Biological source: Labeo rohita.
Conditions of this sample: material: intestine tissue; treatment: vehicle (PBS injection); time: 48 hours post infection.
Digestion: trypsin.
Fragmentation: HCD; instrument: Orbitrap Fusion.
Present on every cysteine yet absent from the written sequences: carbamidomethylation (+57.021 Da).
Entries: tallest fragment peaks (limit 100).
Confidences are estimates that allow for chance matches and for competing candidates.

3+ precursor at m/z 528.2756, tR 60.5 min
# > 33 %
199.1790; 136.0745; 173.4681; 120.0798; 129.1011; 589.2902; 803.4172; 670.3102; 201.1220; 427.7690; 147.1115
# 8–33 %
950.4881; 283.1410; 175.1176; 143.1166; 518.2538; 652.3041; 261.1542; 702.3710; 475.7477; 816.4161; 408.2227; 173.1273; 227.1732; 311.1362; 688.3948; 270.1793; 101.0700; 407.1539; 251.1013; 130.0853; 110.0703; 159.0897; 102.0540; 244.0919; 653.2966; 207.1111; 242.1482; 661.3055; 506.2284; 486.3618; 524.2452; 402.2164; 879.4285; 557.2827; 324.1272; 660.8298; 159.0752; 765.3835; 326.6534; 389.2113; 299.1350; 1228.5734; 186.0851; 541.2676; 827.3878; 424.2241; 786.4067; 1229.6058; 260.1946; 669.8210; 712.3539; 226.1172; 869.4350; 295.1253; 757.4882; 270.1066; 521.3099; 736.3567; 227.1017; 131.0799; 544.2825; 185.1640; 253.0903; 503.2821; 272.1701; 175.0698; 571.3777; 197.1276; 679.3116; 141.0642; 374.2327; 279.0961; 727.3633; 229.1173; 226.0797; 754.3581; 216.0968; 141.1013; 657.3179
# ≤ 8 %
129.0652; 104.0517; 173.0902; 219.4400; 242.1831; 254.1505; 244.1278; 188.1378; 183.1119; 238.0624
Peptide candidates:
  LLQDYFN[+0.9840]GKELNK 99%
Modifications: deamidation on N7 | Molecular formula: C72H111N17O23 | Share of listed intensity explained: 40% | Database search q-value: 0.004 | Protein: Heat shock cognate 71 kDa protein (ROHU_010736, A0A498LTI4) | Protein positions: 349-361 | Neutral mass: 1581.805 Da | Residues whose order the peaks leave open: G8-K9
Annotated peaks: 147.1115 y1 | 261.1542 y2 | 131.0799 y2++ | 374.2327 y3 | 503.2821 y4 | 688.3948 y6 | 803.4172 y7 | 402.2164 y7++ | 950.4881 y8 | 475.7477 y8++ | 557.2827 y9++ | 1228.5734 y10 | 227.1732 b2 | 129.1011 y1-H2O | 130.0853 y1-NH3 | 244.1278 y2-NH3 | 786.4067 y7-NH3 | 669.8210 y11-H2O++ | 670.3102 y11-NH3++ | 199.1790 a2 | 407.1539 int(QDY) | 101.0700 imm. Q | 102.0540 imm. E | 120.0798 imm. F | 136.0745 imm. Y